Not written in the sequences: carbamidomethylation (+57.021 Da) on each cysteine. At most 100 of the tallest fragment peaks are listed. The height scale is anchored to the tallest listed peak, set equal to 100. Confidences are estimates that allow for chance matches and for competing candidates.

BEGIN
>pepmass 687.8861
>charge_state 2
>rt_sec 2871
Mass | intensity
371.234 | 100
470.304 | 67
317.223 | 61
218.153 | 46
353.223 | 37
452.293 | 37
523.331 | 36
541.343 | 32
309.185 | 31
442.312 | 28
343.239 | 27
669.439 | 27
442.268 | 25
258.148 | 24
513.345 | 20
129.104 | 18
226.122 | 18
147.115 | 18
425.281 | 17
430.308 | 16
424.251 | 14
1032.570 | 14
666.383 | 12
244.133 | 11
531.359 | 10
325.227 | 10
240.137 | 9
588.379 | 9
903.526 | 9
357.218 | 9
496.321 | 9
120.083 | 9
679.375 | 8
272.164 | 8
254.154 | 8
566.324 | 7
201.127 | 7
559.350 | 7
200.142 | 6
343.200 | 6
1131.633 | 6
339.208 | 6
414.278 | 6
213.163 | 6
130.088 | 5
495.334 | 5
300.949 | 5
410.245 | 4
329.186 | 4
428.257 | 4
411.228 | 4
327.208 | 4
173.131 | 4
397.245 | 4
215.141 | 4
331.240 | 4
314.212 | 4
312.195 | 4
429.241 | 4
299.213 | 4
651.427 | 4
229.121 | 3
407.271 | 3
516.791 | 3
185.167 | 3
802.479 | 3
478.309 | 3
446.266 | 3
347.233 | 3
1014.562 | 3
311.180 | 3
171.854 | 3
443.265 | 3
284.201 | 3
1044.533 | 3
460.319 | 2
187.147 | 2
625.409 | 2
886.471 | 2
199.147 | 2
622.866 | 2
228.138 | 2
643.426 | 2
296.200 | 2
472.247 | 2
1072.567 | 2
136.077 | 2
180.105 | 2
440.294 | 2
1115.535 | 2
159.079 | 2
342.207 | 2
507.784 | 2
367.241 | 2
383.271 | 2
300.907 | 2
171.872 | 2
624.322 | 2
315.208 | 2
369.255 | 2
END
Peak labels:
  129.104 y1-H2O+
  130.088 y1-NH3+
  147.115 y1+
  200.142 y2-H2O+
  201.127 y2-NH3+
  218.153 y2+
  226.122 b2-H2O+
  244.133 b2+
  314.212 y3-NH3+
  315.208 a3+
  331.240 y3+
  342.207 LVE internal
  343.200 b3+
  357.218 DKI internal
  428.257 y4-H2O+
  429.241 y4-NH3+
  443.265 y8-H2O++
  446.266 y4+
  470.304 KIDL internal
  472.247 b4+
  507.784 y9-H2O++
  516.791 y9++
  541.343 y5-H2O+
  559.350 y5+
  566.324 y10++
  622.866 y11++
  669.439 y6-H2O+
  679.375 parent-NH3++
  802.479 y7+
  903.526 y8+
  1014.562 y9-H2O+
  1032.570 y9+
  1044.533 b9+
  1131.633 y10+
Potential peptides:
#1 (+43.01)-SLVETDKIDLAK	probable, 90%
PTMs: carbamylation on the N-terminus
Measured neutral mass: 1373.758 Da

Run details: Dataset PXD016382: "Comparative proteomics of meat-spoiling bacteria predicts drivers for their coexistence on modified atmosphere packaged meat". Sample conditions: material: bacterial cells; medium: meat simulation medium; time: exponential growth phase. The digesting enzyme was trypsin. MS/MS on Q Exactive HF-X, fragmentation by HCD.